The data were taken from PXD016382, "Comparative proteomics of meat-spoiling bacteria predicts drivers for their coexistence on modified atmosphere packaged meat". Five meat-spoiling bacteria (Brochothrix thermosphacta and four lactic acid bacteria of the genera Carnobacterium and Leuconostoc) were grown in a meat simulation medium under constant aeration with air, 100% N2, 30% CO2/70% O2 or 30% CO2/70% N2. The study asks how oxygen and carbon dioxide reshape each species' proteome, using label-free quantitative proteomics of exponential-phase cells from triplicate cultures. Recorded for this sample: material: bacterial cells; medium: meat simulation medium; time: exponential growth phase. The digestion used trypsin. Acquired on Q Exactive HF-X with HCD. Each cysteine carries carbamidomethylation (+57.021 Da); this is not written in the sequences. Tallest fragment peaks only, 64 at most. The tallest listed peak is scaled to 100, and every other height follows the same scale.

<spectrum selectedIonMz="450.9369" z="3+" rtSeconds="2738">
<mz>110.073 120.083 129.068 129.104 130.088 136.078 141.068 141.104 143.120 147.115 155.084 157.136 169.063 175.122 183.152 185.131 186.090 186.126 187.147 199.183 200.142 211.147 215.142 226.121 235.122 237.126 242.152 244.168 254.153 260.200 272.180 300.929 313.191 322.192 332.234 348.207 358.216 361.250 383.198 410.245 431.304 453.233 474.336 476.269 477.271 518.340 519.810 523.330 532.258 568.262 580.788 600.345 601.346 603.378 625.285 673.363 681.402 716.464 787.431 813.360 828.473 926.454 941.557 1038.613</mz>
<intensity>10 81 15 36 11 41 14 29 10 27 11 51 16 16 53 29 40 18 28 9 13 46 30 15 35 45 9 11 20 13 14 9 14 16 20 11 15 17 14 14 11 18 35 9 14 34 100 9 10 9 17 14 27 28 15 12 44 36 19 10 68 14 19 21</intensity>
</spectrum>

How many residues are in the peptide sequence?
Residues: 13.

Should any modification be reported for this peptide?
The answer is no.

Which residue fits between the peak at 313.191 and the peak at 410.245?
A residue mass of 97.053, that of proline (P), matches the observed gap of 97.054.

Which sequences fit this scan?
IAGAPLFYSVGKK (confidence 99%)

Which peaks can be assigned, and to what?
y9^2+ at 519.810, imm(F) at 120.083, y7 at 828.473, a2 at 157.136, y6 at 681.402, imm(Y) at 136.078, y1-18 at 129.104, y5 at 518.340, b2 at 185.131, y1 at 147.115, y9 at 1038.613, y3 at 332.234, y8 at 941.557, int PLF at 358.216, int GAP at 226.121, b4 at 313.191, b5 at 410.245, y4 at 431.304, y1-17 at 130.088, b6 at 523.330, b3 at 242.152

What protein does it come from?
LysR family transcriptional regulator (CKN69_10165, A0A2R8A095, Carnobacterium divergens), residues 50 to 62 (shared; other genes: 2).

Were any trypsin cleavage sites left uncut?
The missed-cleavage count is 1, with no cut after K12.

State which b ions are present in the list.
b2, b3, b4, b5 and b6.